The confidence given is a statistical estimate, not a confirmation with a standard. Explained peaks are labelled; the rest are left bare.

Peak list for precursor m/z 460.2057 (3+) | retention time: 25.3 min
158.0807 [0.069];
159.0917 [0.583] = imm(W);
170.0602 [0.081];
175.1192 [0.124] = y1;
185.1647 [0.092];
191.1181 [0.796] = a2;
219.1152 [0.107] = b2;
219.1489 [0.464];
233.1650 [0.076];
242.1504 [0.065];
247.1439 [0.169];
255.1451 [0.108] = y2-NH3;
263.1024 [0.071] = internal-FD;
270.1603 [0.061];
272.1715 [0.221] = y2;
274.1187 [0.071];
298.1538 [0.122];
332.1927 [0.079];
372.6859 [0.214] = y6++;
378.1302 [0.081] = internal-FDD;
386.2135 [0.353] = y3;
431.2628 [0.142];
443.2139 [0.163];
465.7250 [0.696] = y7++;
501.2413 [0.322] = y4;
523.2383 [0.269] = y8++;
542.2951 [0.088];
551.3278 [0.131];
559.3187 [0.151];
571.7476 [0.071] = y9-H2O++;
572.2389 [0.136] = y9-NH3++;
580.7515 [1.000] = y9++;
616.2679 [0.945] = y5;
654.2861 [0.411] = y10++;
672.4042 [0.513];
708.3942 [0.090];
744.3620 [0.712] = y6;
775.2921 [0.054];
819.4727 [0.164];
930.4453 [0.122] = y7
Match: AFDDWKDDNPR, probability 99%
PTMs: none
Mass error: +0.2 ppm
Intensity explained: 72%
Bonds covered: 10 of 10
Neutral mass: 1377.595 Da

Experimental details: The sample analysed here came from Arabidopsis thaliana. Digestion was done with trypsin. These spectra were measured on Q Exactive.